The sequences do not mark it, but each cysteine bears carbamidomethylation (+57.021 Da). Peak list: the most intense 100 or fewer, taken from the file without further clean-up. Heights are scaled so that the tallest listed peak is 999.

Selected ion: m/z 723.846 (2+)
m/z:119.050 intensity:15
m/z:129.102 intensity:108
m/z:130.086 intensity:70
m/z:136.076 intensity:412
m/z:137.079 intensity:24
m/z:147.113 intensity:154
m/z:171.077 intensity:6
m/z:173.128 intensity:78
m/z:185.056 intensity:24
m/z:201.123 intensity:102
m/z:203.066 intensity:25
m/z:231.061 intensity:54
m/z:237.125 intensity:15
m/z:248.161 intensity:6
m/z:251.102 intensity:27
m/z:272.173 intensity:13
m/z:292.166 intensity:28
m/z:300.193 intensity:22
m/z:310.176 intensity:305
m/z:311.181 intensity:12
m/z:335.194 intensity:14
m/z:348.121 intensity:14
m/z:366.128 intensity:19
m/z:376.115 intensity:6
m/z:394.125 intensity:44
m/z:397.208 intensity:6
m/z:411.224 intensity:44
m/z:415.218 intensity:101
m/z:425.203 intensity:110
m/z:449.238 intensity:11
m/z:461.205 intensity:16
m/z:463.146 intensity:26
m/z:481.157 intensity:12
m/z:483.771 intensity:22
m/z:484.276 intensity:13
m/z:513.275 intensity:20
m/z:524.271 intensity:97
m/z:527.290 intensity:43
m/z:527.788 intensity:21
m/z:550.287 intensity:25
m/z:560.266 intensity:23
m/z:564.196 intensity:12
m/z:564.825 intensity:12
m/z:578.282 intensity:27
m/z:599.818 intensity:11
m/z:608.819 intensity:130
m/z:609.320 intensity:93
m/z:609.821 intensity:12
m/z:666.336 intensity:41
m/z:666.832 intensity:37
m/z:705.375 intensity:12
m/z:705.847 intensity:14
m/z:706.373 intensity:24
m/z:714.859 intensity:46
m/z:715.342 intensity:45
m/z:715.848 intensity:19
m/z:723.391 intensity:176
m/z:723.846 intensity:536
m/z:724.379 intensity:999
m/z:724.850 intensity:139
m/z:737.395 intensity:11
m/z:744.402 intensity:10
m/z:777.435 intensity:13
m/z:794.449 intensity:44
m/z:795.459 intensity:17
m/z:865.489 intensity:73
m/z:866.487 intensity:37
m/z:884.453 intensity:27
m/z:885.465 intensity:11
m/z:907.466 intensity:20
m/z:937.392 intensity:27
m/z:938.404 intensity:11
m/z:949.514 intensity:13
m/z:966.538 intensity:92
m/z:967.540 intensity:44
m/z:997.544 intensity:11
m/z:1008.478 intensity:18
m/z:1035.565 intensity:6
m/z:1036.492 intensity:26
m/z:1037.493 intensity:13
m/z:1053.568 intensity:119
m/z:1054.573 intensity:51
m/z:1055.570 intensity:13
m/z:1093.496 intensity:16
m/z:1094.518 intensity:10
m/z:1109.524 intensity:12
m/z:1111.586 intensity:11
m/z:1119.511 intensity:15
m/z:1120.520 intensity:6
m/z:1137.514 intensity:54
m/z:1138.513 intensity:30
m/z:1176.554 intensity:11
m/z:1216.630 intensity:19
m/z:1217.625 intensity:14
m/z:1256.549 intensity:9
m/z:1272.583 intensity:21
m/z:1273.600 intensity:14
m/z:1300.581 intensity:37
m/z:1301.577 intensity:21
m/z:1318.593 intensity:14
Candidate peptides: {"DDYSTAQRVTYK": "near certain, 99%"}
PTMs: none
Chemical formula: C62H95N17O23
Calculated mass: 1445.6787 Da
Explained intensity: 59%
Taxon: Homo sapiens
Stretches of unproven order: Q7-R8
Interpreted peaks: y1-H2O 129.102, y1-NH3 130.086, imm. Y 136.076, imm. Y+i 137.079, y1 147.113, internal VT-CO 173.128, internal VT 201.123, a2 203.066, b2 231.061, internal YS 251.102, y2-H2O 292.166, y2 310.176, y2+i 311.181, a3 366.128, b3-H2O 376.115, b3 394.125, y3 411.224, b4-H2O 463.146, b4 481.157, y8(2+) 483.771, y8(2+)+i 484.276, y9(2+) 527.290, y9(2+)+i 527.788, b5-H2O 564.196, y10-H2O(2+) 599.818, y10(2+) 608.819, y10(2+)+i 609.320, y10(2+)+2i 609.821, y11(2+) 666.336, y11(2+)+i 666.832, precursor(2+) 723.846, y6 794.449, y6+i 795.459, y7 865.489, y7+i 866.487, b8 937.392, y8-NH3 949.514, y8 966.538, y8+i 967.540, y9-H2O 1035.565, y9 1053.568, y9+i 1054.573, y9+2i 1055.570, a10 1109.524, b10-H2O 1119.511, b10-H2O+i 1120.520, b10 1137.514, b10+i 1138.513, y10 1216.630, y10+i 1217.625, a11 1272.583, b11 1300.581, b11+i 1301.577

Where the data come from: Sample: Homo sapiens. Recorded for this sample: method: Q Exactive, LC-MS/MS. Digestion of the proteins employed trypsin. The peptide ions were fragmented by HCD.